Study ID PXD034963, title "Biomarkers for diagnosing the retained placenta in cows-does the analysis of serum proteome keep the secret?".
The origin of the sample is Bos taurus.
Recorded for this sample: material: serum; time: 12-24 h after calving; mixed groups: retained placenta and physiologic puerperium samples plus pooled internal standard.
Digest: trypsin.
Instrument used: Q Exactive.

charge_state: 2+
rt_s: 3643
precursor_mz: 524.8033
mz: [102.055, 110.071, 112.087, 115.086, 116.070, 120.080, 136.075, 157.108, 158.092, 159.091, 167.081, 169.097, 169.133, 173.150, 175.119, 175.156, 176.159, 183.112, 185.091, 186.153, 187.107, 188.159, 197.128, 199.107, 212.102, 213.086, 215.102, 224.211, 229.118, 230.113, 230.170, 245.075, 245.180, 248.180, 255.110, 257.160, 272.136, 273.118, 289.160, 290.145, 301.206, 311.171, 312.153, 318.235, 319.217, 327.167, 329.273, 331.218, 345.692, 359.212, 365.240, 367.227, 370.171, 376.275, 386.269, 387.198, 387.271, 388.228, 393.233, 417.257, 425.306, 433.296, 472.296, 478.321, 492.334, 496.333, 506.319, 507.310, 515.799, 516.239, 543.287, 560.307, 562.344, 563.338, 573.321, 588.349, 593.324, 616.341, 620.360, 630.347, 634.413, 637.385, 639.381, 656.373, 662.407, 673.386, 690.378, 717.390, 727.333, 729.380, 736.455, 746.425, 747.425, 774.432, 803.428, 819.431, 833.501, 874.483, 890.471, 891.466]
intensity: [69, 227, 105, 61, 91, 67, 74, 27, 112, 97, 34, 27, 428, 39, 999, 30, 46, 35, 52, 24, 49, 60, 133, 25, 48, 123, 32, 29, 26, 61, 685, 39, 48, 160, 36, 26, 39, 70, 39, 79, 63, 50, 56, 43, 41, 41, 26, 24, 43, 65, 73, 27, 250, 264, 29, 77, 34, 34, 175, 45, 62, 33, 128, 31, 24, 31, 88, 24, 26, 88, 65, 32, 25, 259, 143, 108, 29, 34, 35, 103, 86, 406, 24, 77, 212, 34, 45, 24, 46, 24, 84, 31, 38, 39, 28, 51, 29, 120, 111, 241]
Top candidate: [TMT6plex]-YIGVPDR
P(correct): 99%
Mods: a TMT 6/10/11-plex tag on the N-terminus
Chemical formula: C45[13C]4H78N11[15N]O13
Calculated monoisotopic mass: 1047.5916 Da
Precursor mass error: +0.4 ppm
Backbone bonds with an ion: 6 of 6
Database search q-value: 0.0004
Neutral mass: 1047.592 Da
Peak assignments:
112.087	immonium R-NH3
136.075	immonium Y
157.108	y1-H2O
158.092	y1-NH3
175.119	y1
230.170	whole tag
272.136	y2-H2O
273.118	y2-NH3
290.145	y2
312.153	int VPD
365.240	a1
370.171	y3-NH3
387.198	y3
393.233	b1
478.321	a2
506.319	b2
515.799	parent-H2O^2
543.287	y5
563.338	b3
634.413	a4
656.373	y6
662.407	b4
874.483	b6